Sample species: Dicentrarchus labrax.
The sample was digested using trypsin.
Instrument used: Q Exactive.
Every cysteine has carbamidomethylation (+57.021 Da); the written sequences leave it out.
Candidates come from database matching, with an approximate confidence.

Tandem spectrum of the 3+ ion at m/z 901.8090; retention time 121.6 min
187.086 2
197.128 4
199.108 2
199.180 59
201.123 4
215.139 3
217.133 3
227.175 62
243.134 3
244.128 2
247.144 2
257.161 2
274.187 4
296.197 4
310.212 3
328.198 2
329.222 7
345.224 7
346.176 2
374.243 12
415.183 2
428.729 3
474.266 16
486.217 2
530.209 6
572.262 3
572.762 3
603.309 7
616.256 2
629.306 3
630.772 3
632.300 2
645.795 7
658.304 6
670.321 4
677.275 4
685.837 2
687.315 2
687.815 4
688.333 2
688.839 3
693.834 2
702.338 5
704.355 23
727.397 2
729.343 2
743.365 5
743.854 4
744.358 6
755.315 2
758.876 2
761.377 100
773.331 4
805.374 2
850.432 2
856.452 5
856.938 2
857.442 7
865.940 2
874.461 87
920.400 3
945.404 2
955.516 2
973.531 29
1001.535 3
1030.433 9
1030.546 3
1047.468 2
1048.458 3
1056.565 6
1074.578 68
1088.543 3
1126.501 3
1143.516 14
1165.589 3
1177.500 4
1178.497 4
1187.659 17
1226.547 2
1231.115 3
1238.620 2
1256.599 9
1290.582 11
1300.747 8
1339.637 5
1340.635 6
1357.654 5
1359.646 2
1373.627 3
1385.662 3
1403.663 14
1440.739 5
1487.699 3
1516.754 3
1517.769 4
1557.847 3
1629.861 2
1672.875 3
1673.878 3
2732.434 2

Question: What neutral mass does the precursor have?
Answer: The value is 2702.405 Da, the product of (m/z − 1.00728) and 3.

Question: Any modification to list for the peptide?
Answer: No modifications to list.

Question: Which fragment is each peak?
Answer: y2 +VR 274.187, y3 +A 345.224, y4 +E 474.266, y5 +E 603.309, y6 +T 704.355, y7 +G 761.377, y8 +I 874.461, y9 +V 973.531, y10 +T 1074.578, y11 +I 1187.659, y12 +L 1300.747, y14 +QE 1557.847, y15 +D 1672.875, y21^2+ 1165.589, b2 +II 227.175, b3 +F 374.243, b12 1403.663, b12^2+ 702.338, b13 +L 1516.754, b13^2+ 758.876, b15^2+ +IT 865.940, y2-NH3 257.161, y3-NH3 328.198, y7-H2O 743.365, y7-NH3 744.358, y8-H2O 856.452, y8-NH3 857.442, y8-H2O^2+ 428.729, y9-H2O 955.516, y10-H2O 1056.565, b11-NH3^2+ 629.306, b12-H2O 1385.662, b15-H2O^2+ 856.938, a2 199.180, int. IT-H2O 197.128, int. PT 199.108, int. TV 201.123, int. IT 215.139, int. EL 243.134, int. DK 244.128, int. FPT 346.176, int. PTSE 415.183, int. DQEL 486.217, int. PTSED 530.209, int. PTSEDK 658.304, b13 isotope 1517.769, y15 isotope 1673.878

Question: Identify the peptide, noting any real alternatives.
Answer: IIFPTSEDKDQELITVIGTEEAVR (confident, 99%)